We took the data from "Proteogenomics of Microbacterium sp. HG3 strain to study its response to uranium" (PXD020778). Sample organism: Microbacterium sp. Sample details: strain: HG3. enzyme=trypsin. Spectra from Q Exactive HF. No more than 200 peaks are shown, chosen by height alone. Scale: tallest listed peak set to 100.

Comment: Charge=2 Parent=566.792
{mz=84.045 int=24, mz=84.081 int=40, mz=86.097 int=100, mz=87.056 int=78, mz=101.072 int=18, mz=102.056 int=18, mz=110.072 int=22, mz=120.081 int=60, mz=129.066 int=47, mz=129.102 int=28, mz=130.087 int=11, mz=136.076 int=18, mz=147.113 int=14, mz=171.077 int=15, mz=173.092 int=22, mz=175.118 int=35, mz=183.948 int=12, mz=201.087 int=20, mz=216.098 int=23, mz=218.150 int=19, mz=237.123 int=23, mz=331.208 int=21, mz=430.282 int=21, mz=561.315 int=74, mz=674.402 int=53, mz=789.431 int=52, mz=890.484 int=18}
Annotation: 175.12 -> y1, 331.21 -> y3, 430.28 -> y4, 561.32 -> y5, 674.40 -> y6, 789.43 -> y7, 890.48 -> y8, 129.07 -> b2, 101.07 -> a2, 216.10 -> int(NT), 86.10 -> immonium L/I, 87.06 -> immonium N
Top hit: GANTDIMVVGR (confidence 99%)
Modifications: none; Elemental formula: C46H81N15O16S; Calculated mass: 1131.5706 Da; Share of listed intensity explained: 61%; Precursor neutral mass: 1131.569 Da